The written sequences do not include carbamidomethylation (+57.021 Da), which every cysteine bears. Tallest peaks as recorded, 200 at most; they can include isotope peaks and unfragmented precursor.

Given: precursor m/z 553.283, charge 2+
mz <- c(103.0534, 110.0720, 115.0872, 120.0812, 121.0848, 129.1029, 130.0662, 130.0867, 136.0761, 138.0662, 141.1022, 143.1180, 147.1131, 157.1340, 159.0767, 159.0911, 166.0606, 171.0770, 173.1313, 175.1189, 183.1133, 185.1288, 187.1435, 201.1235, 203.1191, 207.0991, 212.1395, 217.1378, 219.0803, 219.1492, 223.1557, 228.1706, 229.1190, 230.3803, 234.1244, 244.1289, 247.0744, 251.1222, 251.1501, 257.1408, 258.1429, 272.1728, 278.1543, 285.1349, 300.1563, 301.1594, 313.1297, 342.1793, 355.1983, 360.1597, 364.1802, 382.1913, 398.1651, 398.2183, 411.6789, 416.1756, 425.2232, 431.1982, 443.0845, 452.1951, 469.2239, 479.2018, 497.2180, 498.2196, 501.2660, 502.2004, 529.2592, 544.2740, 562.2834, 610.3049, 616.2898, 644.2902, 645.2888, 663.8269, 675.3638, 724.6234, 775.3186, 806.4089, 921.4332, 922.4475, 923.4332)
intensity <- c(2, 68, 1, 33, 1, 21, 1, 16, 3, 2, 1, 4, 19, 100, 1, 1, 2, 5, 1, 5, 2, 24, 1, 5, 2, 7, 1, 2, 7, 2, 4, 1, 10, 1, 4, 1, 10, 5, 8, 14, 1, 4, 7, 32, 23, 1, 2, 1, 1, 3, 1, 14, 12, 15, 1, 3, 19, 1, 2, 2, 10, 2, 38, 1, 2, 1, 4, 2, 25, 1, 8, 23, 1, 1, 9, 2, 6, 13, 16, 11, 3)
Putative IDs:
#1 ALDMLHFMK, 99%
Theoretical neutral mass: 1104.5460 Da; Backbone bonds with an ion: 7 of 8; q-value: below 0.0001; Protein match: ABC transporter ATP-binding protein (FUT82_10525, A0A0B7GYV7); Location: 110-118; Order taken from the database: A1-L2
Ions assigned: 110.0720 = immonium H, 120.0812 = immonium F, 121.0848 = immonium F isotope, 129.1029 = y1-H2O, 130.0867 = y1-NH3, 147.1131 = y1, 157.1340 = a2, 185.1288 = b2, 201.1235 = int. LD-CO, 219.0803 = int. DM-CO, 223.1557 = int. LH-CO, 229.1190 = int. LD, 247.0744 = int. DM, 251.1501 = int. LH, 257.1408 = int. HF-CO, 258.1429 = int. HF-CO isotope, 278.1543 = y2, 285.1349 = int. HF, 300.1563 = b3, 301.1594 = b3 isotope, 360.1597 = int. LDM, 382.1913 = int. MLH, 398.2183 = int. LHF, 416.1756 = int. HFM, 425.2232 = y3, 431.1982 = b4, 497.2180 = int. DMLH, 498.2196 = int. DMLH isotope, 529.2592 = int. MLHF, 544.2740 = y4-H2O, 562.2834 = y4, 675.3638 = y5, 806.4089 = y6, 921.4332 = y7

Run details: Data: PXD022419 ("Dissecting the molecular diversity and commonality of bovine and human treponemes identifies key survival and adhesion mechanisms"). Experimental condition: material: cell pellet. Proteolysis was carried out with trypsin. Spectrometer: Q Exactive.